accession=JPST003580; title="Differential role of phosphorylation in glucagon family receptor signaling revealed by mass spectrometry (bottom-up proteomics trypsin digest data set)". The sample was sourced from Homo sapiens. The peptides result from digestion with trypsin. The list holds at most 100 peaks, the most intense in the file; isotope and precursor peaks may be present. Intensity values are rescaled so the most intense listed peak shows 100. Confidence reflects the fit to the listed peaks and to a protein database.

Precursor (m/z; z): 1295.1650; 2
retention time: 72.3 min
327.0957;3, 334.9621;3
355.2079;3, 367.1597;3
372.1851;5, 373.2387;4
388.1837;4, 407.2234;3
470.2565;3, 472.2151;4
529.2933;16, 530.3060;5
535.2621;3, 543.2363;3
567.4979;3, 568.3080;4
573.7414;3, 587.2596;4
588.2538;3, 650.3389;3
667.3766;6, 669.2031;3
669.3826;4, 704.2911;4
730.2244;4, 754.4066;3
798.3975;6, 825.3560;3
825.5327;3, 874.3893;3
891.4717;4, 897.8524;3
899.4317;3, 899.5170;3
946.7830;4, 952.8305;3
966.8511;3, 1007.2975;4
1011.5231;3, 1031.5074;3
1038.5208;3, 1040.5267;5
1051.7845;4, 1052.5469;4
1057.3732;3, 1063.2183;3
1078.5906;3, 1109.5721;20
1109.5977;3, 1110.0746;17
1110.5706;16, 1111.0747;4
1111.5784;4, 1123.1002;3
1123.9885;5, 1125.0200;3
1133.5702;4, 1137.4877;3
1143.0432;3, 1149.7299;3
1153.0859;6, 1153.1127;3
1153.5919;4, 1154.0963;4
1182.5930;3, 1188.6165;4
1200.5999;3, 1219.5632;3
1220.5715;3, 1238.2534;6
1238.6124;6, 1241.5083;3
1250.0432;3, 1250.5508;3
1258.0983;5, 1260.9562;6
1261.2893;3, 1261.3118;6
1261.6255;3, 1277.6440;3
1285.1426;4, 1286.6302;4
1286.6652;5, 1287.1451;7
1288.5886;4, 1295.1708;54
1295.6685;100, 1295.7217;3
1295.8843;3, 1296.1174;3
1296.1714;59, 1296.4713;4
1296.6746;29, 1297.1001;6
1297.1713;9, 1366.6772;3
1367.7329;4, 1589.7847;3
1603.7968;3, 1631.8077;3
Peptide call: [Carbamidomethyl]-NLSPVVSNELLEQAFSQFGPVEK
Assignment confidence: 0.70
Neutral mass: 2588.315 Da
Annotation: b3 372.19, int(NELL) 470.26, y5 529.29, b5 568.31, b6-NH3 650.34, b6 667.38, b7 754.41, y8 891.47, y18++ 1011.52, y9 1038.52, y19-NH3++ 1052.55, y10 1109.57, y10 isotope 1110.57, y10 2nd isotope 1111.58, y21++ 1153.09, y21++ isotope 1153.59, y21++ 2nd isotope 1154.10, y22-H2O++ 1200.60, y11-NH3 1220.57, p-NH3++ 1286.67, y12 1366.68